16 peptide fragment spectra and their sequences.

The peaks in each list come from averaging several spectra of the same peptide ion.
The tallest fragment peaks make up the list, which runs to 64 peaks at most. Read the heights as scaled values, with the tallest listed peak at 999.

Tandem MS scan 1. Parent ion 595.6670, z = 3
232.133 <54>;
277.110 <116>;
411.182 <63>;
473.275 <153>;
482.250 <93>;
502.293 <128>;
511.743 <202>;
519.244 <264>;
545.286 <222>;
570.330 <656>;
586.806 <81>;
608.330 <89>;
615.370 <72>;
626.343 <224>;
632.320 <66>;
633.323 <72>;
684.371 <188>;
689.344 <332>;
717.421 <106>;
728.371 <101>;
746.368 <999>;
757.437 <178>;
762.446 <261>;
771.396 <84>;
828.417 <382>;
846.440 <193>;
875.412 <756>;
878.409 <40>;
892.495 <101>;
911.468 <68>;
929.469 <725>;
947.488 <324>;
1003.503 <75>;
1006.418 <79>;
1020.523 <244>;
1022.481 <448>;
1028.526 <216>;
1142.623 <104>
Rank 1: LVSGSTVIVTGSNPQLGR
Match confidence: near certain, 99%
Other contenders: -
Modified residues: none
Interpreted peaks: y9 (929.469), y5 (570.330), y8 (828.417), b7-H2O (626.343), b6 (545.286), y10 (1028.526), y6 (684.371), b8 (757.437), y4 (473.275), y7 (771.396), y9-H2O (911.468), y2 (232.133)

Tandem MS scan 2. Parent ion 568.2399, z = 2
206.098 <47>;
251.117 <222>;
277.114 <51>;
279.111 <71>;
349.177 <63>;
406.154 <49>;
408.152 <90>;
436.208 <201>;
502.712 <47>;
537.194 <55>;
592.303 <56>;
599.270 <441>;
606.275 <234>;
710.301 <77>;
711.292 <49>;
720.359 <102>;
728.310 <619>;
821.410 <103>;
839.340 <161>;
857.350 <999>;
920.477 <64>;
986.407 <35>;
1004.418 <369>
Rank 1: MFEEYSSSR
Match confidence: near certain, 99%
Other contenders: -
Modified residues: none
Interpreted peaks: y7 (857.350), y6 (728.310), y5 (599.270), y8 (1004.418), a2 (251.117), y4 (436.208), y7-H2O (839.340), b3 (408.152), y6-H2O (710.301), b2 (279.111), y3 (349.177), b4 (537.194), internal FE (277.114), internal FEE (406.154), y6-H2O+i (711.292), y8²⁺ (502.712), y8-H2O (986.407)

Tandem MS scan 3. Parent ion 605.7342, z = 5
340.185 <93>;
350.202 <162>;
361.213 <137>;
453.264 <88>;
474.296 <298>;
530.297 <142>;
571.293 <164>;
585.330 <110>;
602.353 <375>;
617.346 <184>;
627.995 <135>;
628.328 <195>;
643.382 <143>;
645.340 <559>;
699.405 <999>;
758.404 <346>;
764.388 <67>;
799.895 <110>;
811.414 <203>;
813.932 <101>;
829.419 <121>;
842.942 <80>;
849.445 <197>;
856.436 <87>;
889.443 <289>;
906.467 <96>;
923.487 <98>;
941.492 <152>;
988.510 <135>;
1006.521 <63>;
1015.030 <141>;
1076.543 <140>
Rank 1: PSPELLIQPHPHHDLVAFPSLPQLVSR
Match confidence: very likely, 90%
Other contenders: -
Modified residues: none
Interpreted peaks: y6 (699.405), y5 (602.353), y4 (474.296), b17³⁺+i (628.328), b15³⁺ (571.293), y6²⁺ (350.202), b17²⁺ (941.492), b18²⁺ (1015.030), y3 (361.213), b17³⁺ (627.995), y5-NH3 (585.330), b14²⁺ (799.895), internal PEL (340.185), internal PELL (453.264), b15²⁺ (856.436)

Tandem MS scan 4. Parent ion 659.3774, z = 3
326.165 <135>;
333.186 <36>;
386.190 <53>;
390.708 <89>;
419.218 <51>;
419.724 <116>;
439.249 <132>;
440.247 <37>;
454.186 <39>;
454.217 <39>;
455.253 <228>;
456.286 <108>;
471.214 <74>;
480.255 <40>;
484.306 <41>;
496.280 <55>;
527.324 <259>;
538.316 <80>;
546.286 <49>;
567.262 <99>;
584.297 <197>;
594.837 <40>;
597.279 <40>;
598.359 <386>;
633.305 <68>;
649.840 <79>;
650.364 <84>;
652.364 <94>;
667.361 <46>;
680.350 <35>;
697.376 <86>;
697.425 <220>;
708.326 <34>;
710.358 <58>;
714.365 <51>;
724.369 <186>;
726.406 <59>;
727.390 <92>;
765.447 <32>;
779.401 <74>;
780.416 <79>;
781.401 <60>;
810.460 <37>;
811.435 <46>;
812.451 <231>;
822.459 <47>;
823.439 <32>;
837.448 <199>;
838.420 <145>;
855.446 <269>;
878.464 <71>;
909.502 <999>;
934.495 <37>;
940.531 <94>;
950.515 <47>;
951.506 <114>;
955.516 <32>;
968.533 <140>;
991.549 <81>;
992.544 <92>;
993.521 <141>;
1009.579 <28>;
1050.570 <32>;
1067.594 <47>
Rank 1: LQDNLLTGLVPDVAAALPR
Match confidence: near certain, 98%
Other contenders: -
Modified residues: none
Interpreted peaks: y9 (909.502), y6 (598.359), b8 (855.446), y5 (527.324), y8 (812.451), y9²⁺ (455.253), y7 (697.425), b5 (584.297), b8-NH3 (838.420), b9 (968.533), b9-NH3 (951.506), y4 (456.286), a9 (940.531), y10-NH3+i (992.544), b6 (697.376), y10-NH3 (991.549), b7-H2O (780.416), b4 (471.214), b7-NH3 (781.401), y10-NH3²⁺ (496.280), b9-H2O (950.515), b10 (1067.594), internal PDVAA (454.217), b4-NH3 (454.186), y16²⁺ (810.460), b6-NH3 (680.350), b10-NH3 (1050.570)

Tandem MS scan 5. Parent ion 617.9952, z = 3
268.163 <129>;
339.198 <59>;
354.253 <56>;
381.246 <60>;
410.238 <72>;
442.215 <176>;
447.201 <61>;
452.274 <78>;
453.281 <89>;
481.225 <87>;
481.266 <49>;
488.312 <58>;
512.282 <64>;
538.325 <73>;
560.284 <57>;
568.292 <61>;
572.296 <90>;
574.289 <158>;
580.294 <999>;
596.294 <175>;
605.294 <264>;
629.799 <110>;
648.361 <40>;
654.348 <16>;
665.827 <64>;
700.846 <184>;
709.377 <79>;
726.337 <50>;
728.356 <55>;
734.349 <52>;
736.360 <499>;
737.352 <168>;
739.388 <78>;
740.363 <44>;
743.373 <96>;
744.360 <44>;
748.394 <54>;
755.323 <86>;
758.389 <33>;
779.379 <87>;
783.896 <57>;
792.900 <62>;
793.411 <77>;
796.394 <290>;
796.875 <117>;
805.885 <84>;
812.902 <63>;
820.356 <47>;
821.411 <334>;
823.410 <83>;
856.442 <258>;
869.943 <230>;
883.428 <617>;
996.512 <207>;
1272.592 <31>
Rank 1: LPGLAAADFLSGSDRPHK
Match confidence: near certain, 99%
Other contenders: -
Modified residues: none
Interpreted peaks: y17³⁺ (580.294), y8 (883.428), b15²⁺ (736.360), y16²⁺ (821.411), y7 (796.394), b9 (856.442), y17²⁺ (869.943), y9 (996.512), y13²⁺ (700.846), y8²⁺ (442.215), b3 (268.163), y11²⁺ (629.799), y10²⁺ (572.296), y7-NH3 (779.379), b8 (709.377), y6 (739.388), b5 (452.274), y15²⁺+i (793.411), internal PGLAA (410.238), y16-NH3²⁺ (812.902), y15²⁺ (792.900), b4 (381.246), internal PGLA (339.198), y15-H2O²⁺ (783.896), internal PGLAAA (481.266)

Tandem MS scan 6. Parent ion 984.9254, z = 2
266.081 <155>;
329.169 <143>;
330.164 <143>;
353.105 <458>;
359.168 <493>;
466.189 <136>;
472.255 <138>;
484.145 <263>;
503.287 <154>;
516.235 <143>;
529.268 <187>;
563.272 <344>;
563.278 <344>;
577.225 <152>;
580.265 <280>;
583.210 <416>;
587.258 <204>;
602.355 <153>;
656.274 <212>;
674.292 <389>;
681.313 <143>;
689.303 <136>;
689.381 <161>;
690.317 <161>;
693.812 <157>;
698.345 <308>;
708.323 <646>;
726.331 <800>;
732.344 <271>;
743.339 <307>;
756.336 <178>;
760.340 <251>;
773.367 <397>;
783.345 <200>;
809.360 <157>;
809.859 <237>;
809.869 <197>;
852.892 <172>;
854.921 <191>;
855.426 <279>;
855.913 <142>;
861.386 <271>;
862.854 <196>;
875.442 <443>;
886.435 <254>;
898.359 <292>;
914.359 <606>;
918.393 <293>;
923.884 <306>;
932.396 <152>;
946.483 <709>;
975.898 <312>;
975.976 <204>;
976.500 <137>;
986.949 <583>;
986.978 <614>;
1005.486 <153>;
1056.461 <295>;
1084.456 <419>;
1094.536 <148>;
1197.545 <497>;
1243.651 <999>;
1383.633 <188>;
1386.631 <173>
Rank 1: LMNLGC[+57.0215]ATGHPSFVMSC[+57.0215]S
Match confidence: near certain, 99%
Other contenders: -
Modified residues: carbamidomethylation on C6 and carbamidomethylation on C17
Interpreted peaks: y8 (914.359), b3 (359.168), y3 (353.105), y5 (583.210), precursor-H2O²⁺ (975.898), b14²⁺ (743.339), b17-NH3²⁺ (923.884), b9 (918.393), a7 (732.344), b8 (861.386), y4 (484.145), b7 (760.340), y16²⁺ (862.854), b5 (529.268), b13 (1386.631), b13²⁺ (693.812), y2 (266.081), b17²⁺ (932.396), b4 (472.255), b6 (689.303)

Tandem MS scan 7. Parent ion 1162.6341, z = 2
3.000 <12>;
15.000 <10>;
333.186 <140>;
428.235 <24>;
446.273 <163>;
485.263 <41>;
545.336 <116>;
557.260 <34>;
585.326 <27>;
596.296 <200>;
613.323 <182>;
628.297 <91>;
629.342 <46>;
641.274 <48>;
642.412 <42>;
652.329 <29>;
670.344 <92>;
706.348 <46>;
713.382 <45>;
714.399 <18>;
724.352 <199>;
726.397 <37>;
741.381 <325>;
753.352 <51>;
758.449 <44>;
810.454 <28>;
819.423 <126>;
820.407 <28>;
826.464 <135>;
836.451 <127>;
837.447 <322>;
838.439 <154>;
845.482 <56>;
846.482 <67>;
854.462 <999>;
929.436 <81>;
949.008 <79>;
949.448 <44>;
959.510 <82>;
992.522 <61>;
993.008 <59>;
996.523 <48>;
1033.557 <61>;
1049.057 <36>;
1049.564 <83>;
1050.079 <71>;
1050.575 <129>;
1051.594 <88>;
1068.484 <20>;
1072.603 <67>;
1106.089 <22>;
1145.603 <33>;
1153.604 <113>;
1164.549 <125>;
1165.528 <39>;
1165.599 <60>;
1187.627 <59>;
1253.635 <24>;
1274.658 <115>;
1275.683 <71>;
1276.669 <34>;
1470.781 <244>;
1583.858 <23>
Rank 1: LNLSGQGALPVSDLNSNVVIWK
Match confidence: near certain, 99%
Other contenders: -
Modified residues: none
Interpreted peaks: b9 (854.462), b8 (741.381), b9-NH3 (837.447), y13 (1470.781), b6-NH3 (596.296), b8-NH3 (724.352), b6 (613.323), y3 (446.273), b9-NH3+i (838.439), y2 (333.186), a9 (826.464), b11 (1050.575), b9-H2O (836.451), y15-NH3²⁺ (819.423), y4 (545.336), y11 (1274.658), precursor-H2O²⁺ (1153.604), b7 (670.344), b11+i (1051.594), y20²⁺+i (1049.564), y8 (959.510), y18²⁺ (949.008), y20²⁺+2i (1050.079), y9 (1072.603), y19²⁺ (992.522), b11-NH3 (1033.557), y19²⁺+i (993.008), y10 (1187.627), y7 (845.482), a8 (713.382), y6 (758.449), b5 (485.263), y20²⁺ (1049.057), b7-H2O (652.329), a6 (585.326), y14 (1583.858), y21²⁺ (1106.089)

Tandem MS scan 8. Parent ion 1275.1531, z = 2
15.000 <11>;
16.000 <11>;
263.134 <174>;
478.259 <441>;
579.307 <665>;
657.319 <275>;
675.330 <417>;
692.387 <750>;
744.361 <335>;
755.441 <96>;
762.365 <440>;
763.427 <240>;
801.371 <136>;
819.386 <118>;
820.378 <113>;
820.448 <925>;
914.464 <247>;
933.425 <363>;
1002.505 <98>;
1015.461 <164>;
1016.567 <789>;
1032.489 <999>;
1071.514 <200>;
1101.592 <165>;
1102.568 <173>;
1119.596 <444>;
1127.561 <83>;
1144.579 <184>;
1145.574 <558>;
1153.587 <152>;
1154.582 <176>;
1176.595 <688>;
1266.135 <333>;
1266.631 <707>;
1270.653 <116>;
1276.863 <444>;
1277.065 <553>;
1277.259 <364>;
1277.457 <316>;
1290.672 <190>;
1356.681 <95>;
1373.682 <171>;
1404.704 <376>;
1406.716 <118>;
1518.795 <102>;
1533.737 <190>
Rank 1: LMTSELSGNVIDIC[+57.0215]PVGALTSKPF
Match confidence: near certain, 99%
Other contenders: -
Modified residues: carbamidomethylation on C14
Interpreted peaks: b10 (1032.489), y8 (820.448), y10 (1016.567), y6 (692.387), precursor-NH3²⁺ (1266.631), y11 (1176.595), y5 (579.307), b11 (1145.574), y4 (478.259), b7 (762.365), b6 (675.330), y13 (1404.704), b9 (933.425), precursor-H2O²⁺ (1266.135), b6-H2O (657.319), y7 (763.427), y2 (263.134), b13 (1373.682), b10-NH3 (1015.461), b8-H2O (801.371), b8 (819.386), b8+i (820.378), b11-H2O (1127.561)

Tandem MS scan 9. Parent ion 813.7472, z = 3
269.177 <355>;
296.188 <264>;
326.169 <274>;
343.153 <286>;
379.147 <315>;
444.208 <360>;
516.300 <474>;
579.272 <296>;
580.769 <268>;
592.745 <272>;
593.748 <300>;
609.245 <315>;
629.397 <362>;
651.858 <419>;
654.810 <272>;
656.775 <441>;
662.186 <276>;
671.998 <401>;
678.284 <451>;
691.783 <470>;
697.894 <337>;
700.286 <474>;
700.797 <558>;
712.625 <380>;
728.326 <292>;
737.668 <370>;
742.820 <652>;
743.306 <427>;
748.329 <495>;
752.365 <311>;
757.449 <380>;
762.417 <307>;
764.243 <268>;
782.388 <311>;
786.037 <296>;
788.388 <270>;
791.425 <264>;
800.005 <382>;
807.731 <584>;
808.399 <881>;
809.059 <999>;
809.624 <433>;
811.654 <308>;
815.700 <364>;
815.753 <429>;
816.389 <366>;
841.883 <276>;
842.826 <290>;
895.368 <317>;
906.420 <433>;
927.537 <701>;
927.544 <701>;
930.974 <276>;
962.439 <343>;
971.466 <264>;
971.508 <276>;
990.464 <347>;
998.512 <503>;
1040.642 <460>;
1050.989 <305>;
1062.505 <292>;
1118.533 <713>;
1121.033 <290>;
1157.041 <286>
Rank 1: PSSATHFMGMHQSLGIQLAQLGK
Match confidence: near certain, 99%
Other contenders: -
Modified residues: none
Interpreted peaks: b21²⁺ (1118.533), y9 (927.544), precursor-H2O³⁺ (807.731), b13²⁺+i (700.797), y18²⁺ (998.512), b14-NH3²⁺ (748.329), y5 (516.300), b13²⁺ (700.286), b13-NH3²⁺ (691.783), y10 (1040.642), b12²⁺ (656.775), y7 (757.449), y6 (629.397), b5 (444.208), b18²⁺ (962.439), y15-NH3²⁺ (782.388), y14²⁺ (762.417), b7 (728.326), b4 (343.153), b16²⁺ (841.883), b11²⁺ (592.745)

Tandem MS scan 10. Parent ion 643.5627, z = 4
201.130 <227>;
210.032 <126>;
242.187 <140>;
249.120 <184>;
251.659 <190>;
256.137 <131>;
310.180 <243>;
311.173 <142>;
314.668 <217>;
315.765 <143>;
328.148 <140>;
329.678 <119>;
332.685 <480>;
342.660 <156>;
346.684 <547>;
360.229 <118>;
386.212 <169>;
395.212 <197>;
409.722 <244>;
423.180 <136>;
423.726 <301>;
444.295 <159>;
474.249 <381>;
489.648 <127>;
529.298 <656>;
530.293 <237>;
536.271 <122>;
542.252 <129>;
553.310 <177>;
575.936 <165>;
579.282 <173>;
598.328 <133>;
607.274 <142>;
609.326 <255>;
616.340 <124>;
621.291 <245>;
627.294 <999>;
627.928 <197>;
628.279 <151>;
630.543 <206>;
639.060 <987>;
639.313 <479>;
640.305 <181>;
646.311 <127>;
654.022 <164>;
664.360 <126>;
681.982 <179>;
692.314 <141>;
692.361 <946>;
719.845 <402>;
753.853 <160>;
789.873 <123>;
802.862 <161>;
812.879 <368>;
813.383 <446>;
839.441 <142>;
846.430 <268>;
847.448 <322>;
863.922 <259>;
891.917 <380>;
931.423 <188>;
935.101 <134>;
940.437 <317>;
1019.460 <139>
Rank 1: LKGTEYPGTGEYDKFFEEGIYK
Match confidence: very likely, 90%
Other contenders: -
Modified residues: none
Interpreted peaks: y16³⁺ (627.294), precursor-H2O⁴⁺ (639.060), b6 (692.361), b5 (529.298), b6²⁺ (346.684), precursor-NH3⁴⁺ (639.313), y13²⁺+i (813.383), y11²⁺ (719.845), b9²⁺ (474.249), y15²⁺ (891.917), y13²⁺ (812.879), y16²⁺ (940.437), b8²⁺ (423.726), b8 (846.430), y5 (609.326), y2 (310.180), b5+i (530.293), b7²⁺ (395.212), y16-H2O²⁺ (931.423), b12-NH3²⁺ (640.305), b7-H2O²⁺ (386.212), y14³⁺ (575.936), b2 (242.187), y13³⁺ (542.252), a6 (664.360)

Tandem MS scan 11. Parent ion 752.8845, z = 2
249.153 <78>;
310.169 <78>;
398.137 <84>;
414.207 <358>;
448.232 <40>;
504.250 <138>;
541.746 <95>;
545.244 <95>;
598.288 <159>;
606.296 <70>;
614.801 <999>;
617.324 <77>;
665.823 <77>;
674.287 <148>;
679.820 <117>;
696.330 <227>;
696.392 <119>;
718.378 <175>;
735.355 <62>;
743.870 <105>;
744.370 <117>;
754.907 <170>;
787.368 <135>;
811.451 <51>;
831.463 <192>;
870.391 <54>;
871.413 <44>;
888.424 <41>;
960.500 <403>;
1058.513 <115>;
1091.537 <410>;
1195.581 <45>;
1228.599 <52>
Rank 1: LYHMEITLGHYK
Match confidence: near certain, 99%
Other contenders: -
Modified residues: none
Interpreted peaks: y10²⁺ (614.801), y9 (1091.537), y8 (960.500), b3 (414.207), y11²⁺ (696.330), y7 (831.463), y6 (718.378), b10²⁺ (598.288), b5 (674.287), y4 (504.250), b6 (787.368), b11²⁺ (679.820), precursor-H2O²⁺+i (744.370), b9 (1058.513), precursor-H2O²⁺ (743.870), b4 (545.244), internal HME (398.137), a2 (249.153), y2 (310.169), y5 (617.324), y10-NH3²⁺ (606.296), y10 (1228.599), b10 (1195.581), b7 (888.424)

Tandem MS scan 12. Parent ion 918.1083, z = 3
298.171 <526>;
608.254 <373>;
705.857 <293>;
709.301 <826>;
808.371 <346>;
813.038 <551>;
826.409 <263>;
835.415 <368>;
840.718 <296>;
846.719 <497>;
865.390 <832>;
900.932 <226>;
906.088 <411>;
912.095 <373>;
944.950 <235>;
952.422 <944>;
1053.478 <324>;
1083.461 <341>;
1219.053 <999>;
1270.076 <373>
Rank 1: LTTPSFGDLN[+0.9840]HLISATMSGVTC[+57.0215]C[+57.0215]LR
Match confidence: very likely, 90%
Other contenders: -
Modified residues: deamidation on N10, carbamidomethylation on C22 and carbamidomethylation on C23
Interpreted peaks: y22²⁺ (1219.053), y8 (952.422), y7 (865.390), y5 (709.301), y22³⁺ (813.038), b3-H2O (298.171), y23³⁺ (846.719), precursor-H2O³⁺ (912.095), y4 (608.254), b16²⁺ (835.415), y6 (808.371), y9 (1083.461), y19²⁺ (1053.478), b13²⁺ (705.857), b16-H2O²⁺ (826.409), b17²⁺ (900.932)

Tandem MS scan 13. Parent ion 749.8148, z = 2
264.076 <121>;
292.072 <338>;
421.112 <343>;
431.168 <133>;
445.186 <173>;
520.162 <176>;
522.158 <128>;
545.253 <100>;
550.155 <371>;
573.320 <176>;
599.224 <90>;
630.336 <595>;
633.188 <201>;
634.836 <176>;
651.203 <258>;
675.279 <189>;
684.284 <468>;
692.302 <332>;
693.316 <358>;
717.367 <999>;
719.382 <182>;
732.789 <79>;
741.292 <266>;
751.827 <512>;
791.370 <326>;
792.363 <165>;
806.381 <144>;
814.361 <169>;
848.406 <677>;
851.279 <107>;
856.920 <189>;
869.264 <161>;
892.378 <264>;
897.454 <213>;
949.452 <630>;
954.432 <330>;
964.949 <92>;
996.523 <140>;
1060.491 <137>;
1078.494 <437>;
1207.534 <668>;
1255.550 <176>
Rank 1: MC[+57.0215]EETMSGPTLDK
Match confidence: near certain, 99%
Other contenders: -
Modified residues: carbamidomethylation on C2
Interpreted peaks: y7 (717.367), y8 (848.406), y11 (1207.534), y9 (949.452), y6 (630.336), y12²⁺ (684.284), y10 (1078.494), b4 (550.155), b3 (421.112), b2 (292.072), precursor-NH3²⁺ (741.292), b5 (651.203), b5-H2O (633.188), y12-H2O²⁺ (675.279), internal C[+57.0215]EET (520.162), y5 (573.320), b7 (869.264), y10-H2O (1060.491), a4 (522.158), a2 (264.076)

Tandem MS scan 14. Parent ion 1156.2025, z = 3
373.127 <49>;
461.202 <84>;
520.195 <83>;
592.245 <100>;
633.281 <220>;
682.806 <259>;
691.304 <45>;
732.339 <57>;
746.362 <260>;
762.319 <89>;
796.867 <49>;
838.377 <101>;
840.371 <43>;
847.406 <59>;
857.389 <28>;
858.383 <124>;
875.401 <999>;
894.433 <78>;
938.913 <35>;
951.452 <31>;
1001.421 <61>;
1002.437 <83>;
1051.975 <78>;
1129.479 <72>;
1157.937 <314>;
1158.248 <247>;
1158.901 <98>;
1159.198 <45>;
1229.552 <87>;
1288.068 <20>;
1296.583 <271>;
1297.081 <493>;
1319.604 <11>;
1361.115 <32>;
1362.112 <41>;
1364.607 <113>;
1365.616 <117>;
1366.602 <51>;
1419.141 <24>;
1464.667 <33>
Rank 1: NEEFILEPPSYDMNPVQVPENSVFVMGDNR
Match confidence: very likely, 90%
Other contenders: -
Modified residues: none
Interpreted peaks: b7 (875.401), y23²⁺+i (1297.081), y23²⁺ (1296.583), b6 (746.362), y12²⁺ (682.806), b5 (633.281), b7-NH3 (858.383), y12+i (1365.616), y12 (1364.607), y7 (838.377), y5 (592.245), y4 (461.202), b4 (520.195), y16²⁺ (894.433), a7 (847.406), y13²⁺ (732.339), y12+2i (1366.602), b3 (373.127), y6 (691.304), y24²⁺ (1361.115), y17²⁺ (951.452), b7-H2O (857.389), y23-NH3²⁺ (1288.068), b11 (1319.604)

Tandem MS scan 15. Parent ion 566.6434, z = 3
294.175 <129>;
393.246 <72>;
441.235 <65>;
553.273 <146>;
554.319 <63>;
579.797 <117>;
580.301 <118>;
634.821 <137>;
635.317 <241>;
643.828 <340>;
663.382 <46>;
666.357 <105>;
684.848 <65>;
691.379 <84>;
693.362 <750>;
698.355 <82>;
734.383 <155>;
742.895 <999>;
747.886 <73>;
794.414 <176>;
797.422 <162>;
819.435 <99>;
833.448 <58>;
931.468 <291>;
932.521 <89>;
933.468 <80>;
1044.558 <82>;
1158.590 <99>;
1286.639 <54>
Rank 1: NVVVQNLHQIC[+57.0215]VFK
Match confidence: near certain, 99%
Other contenders: -
Modified residues: carbamidomethylation on C11
Interpreted peaks: y12²⁺ (742.895), y11²⁺ (693.362), y10²⁺ (643.828), y7 (931.468), y10-NH3²⁺ (635.317), y6 (794.414), y12-NH3²⁺ (734.383), y4 (553.273), y2 (294.175), y9²⁺+i (580.301), y9²⁺ (579.797), y5 (666.357), y9 (1158.590), y8 (1044.558), y3 (393.246), internal VVQN (441.235), y11-NH3²⁺ (684.848), y10 (1286.639)

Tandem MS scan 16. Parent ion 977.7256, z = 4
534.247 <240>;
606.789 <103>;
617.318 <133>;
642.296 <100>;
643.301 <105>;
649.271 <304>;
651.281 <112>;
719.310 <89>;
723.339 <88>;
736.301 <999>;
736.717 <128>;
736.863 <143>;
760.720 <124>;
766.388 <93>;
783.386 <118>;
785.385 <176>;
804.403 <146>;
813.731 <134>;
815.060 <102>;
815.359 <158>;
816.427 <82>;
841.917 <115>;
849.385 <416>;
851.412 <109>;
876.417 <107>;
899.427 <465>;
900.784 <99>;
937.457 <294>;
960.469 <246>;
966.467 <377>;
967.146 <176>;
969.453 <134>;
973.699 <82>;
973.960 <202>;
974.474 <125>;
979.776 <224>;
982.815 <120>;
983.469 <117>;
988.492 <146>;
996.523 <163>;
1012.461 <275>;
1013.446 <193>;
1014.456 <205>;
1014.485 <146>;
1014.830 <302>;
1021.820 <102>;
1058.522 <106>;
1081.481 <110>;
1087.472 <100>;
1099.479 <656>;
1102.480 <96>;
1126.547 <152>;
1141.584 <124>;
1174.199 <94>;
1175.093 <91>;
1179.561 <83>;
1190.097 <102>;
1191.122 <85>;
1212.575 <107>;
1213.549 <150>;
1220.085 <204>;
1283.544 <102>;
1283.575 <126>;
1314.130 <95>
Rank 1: PALPALQHLIHSQDEEVLTDAC[+57.0215]WALSYLSDGTNDK
Match confidence: very likely, 90%
Other contenders: -
Modified residues: carbamidomethylation on C22
Interpreted peaks: y7 (736.301), y10 (1099.479), b24³⁺ (899.427), y8 (849.385), y6 (649.271), y9 (1012.461), y5 (534.247), b22²⁺ (1220.085), b18²⁺ (996.523), y14²⁺ (815.359), b22³⁺ (813.731), b20³⁺ (736.717), y12 (1283.575), y10-H2O (1081.481), y11 (1212.575), y11²⁺ (606.789), y12²⁺ (642.296)

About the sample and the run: organism=Zea mays. Fragmentation technique: CID.